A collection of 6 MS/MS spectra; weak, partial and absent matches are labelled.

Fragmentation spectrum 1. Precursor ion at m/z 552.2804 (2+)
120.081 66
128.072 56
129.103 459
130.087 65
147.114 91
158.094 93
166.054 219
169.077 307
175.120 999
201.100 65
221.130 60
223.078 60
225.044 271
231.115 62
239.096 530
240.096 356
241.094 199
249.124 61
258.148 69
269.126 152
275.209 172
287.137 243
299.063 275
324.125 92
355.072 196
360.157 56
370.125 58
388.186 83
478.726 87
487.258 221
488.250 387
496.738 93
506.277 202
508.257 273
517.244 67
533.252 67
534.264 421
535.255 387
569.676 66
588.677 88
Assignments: no assignments
Ranking: unknown

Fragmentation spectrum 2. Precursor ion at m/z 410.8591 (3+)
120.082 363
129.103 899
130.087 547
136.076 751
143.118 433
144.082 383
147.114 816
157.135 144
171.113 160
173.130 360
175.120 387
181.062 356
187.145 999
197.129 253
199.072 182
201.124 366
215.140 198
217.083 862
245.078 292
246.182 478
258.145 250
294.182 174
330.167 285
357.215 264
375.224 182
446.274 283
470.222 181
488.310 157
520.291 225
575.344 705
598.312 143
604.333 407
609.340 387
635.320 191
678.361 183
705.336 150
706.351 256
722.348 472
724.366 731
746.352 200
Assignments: 147.114 = y1 | 598.312 = y4 | 129.103 = y1-H2O | 130.087 = y1-NH3 | 258.145 = y2-NH3
Ranking: {"GGIM[+15.9949]EEWHQK": 0.50}

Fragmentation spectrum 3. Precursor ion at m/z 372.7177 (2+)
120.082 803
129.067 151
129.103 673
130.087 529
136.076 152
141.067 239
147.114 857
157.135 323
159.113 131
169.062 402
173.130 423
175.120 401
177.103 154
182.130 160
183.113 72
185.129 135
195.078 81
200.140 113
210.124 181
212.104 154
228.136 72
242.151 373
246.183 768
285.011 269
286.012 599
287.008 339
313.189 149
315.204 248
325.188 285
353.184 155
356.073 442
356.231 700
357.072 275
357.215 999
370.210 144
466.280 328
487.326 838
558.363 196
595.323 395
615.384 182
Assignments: 147.114 = y1 | 246.183 = y2 | 487.326 = y4 | 558.363 = y5 | 615.384 = y6 | 129.103 = y1-H2O | 130.087 = y1-NH3 | 356.231 = y3-H2O | 357.215 = y3-NH3 | 169.062 = b2-H2O | 353.184 = b4-H2O | 242.151 = GAL internal | 313.189 = ALQ internal | 370.210 = GALQ internal
Ranking: {"EGALQVK": 0.95}
Molecular formula: C32H57N9O11; Bonds covered: 5 of 6; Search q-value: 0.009

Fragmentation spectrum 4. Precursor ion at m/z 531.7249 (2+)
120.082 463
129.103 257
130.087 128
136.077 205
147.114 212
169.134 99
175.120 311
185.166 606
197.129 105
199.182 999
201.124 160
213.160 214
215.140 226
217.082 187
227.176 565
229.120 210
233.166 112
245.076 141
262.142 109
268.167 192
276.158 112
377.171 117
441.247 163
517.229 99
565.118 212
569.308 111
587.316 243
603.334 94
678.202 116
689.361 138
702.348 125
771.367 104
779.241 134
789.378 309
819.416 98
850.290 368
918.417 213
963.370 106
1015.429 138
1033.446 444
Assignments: no assignments
Ranking: no peptide assigned

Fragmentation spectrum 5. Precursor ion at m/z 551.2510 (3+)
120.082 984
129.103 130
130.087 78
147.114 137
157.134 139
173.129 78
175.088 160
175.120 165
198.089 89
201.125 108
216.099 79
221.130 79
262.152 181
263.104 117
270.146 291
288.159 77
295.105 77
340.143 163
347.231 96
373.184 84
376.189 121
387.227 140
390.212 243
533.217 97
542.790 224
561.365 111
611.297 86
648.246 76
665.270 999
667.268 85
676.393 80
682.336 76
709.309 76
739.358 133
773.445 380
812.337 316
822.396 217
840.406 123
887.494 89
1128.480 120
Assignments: no assignments
Ranking: unidentified

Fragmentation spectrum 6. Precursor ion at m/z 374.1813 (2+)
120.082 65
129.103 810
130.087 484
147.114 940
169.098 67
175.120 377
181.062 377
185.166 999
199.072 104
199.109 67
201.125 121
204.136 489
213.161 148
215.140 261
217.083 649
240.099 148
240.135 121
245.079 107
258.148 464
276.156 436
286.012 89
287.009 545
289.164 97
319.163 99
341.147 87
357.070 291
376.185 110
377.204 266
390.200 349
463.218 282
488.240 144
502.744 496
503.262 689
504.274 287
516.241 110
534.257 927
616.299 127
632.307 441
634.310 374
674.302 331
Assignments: no assignments
Ranking: not identified

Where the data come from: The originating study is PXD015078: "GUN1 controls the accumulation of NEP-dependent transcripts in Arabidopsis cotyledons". The sample is from Arabidopsis thaliana. Protease: trypsin. The peptides were measured on Q Exactive.